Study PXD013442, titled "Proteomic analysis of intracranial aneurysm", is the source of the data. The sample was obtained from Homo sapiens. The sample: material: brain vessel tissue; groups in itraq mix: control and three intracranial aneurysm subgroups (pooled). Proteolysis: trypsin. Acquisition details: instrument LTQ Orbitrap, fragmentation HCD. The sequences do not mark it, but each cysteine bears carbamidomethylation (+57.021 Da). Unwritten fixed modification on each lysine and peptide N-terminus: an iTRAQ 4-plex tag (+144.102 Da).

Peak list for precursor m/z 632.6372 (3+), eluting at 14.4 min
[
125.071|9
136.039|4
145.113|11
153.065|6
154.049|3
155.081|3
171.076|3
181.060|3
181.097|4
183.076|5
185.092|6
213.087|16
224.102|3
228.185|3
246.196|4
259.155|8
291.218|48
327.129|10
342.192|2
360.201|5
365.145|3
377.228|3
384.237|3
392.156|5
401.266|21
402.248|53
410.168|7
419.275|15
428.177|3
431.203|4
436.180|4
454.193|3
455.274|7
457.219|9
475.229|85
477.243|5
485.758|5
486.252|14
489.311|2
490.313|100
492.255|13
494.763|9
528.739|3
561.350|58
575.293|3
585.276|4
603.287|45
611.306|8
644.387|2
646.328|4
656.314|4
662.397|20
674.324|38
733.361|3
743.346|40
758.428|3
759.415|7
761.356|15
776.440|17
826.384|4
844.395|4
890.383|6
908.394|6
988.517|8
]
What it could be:
- NTDQASM(ox)PDNTAAQK | 99%
Modifications: oxidation on M7
Elemental formula: C70[13C]6H126N22[15N]2O30S
Calculated monoisotopic mass: 1894.8934 Da
Precursor error: -1.9 ppm
Bond coverage: 13 of 14
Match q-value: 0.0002
Annotated peaks:
y1	291.218
y2	419.275
y3	490.313
y4	561.350
y5	662.397
y6	776.440
y8	988.517
y8++	494.763
b1	259.155
b2	360.201
b3	475.229
b4	603.287
b5	674.324
b6	761.356
b7	908.394
y2-H2O	401.266
y2-NH3	402.248
y5-H2O	644.387
y6-H2O	758.428
y6-NH3	759.415
y8-H2O++	485.758
y8-NH3++	486.252
b2-H2O	342.192
b3-H2O	457.219
b4-H2O	585.276
b5-H2O	656.314
b6-H2O	743.346
b7-CH4SO	844.395
b7-H2O	890.383
a4	575.293
a5	646.328
a6	733.361
parent-CH4SO+++	611.306
int PD-CO	185.092
int PD	213.087
int PDN	327.129
int PDNT	428.177